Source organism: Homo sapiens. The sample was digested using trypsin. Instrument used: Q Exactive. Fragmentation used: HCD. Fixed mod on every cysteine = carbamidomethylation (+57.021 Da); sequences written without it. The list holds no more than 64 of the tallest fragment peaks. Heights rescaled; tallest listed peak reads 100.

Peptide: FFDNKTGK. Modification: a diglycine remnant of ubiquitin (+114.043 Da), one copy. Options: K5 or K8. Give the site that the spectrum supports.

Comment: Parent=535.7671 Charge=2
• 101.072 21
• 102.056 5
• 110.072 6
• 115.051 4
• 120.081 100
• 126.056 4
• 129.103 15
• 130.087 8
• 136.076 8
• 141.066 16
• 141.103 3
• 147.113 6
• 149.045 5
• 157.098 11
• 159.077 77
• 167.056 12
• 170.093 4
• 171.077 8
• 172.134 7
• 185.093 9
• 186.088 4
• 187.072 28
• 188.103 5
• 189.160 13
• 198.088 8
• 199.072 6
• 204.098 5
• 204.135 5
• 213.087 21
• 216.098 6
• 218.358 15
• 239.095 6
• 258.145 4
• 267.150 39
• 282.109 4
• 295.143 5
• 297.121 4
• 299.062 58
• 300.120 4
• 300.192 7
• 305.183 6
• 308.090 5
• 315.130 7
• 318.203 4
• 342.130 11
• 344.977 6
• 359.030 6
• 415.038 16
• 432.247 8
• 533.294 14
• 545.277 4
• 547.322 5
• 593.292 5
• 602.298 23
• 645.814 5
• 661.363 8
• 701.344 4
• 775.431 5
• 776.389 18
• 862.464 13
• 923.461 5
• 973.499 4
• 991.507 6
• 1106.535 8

The modification sits at K5, so the peptide is FFDNK(+114.04)TGK. y1 at 147.113, y2 at 204.135 and y3 at 305.183: consistent with K5, not with K8.

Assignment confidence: 0.99
Assigned peaks: Imm-F = 120.081, a2 = 267.150, y6 = 776.389, y1-H2O = 129.103, y1-NH3 = 130.087, y5 = 661.363, y1 = 147.113, y3 = 305.183, y4 = 547.322, b2 = 295.143, y7 = 923.461, y2 = 204.135